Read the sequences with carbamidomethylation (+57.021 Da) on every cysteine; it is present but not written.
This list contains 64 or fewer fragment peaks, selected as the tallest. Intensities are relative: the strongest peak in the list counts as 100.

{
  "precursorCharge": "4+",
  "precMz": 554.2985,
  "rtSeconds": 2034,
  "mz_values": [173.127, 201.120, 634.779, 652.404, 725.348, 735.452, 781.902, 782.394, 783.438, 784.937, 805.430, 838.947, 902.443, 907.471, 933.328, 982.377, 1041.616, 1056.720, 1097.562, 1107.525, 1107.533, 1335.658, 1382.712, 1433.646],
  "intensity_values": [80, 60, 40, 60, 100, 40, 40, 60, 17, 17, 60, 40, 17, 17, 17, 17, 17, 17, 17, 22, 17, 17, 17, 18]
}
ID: SLLPQLLDNLSNTNKWTEK (prob. 0.90)
Modified residues: none
Elemental formula: C98H160N26O32
Monoisotopic mass: 2213.1692 Da
Explained intensity: 51%
Precursor neutral mass: 2213.165 Da
Ion assignments: 173.127 is a2, 201.120 is b2, 652.404 is b6, 725.348 is y12++, 781.902 is y13++, 805.430 is y6, 1107.533 is y9

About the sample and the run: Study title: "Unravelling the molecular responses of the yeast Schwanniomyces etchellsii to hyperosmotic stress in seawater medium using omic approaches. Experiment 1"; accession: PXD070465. Schwanniomyces etchellsii was grown in freshwater-based (YPD) or seawater-based (SW-YPD) medium and sampled at different growth stages. Proteomes were compared to find molecular features behind its halotolerance. The sample: organism: Schwanniomyces etchellsii; strain: CECT 11406; material: yeast cells. The enzyme used for digestion was trypsin. Spectrometer: TripleTOF 6600+.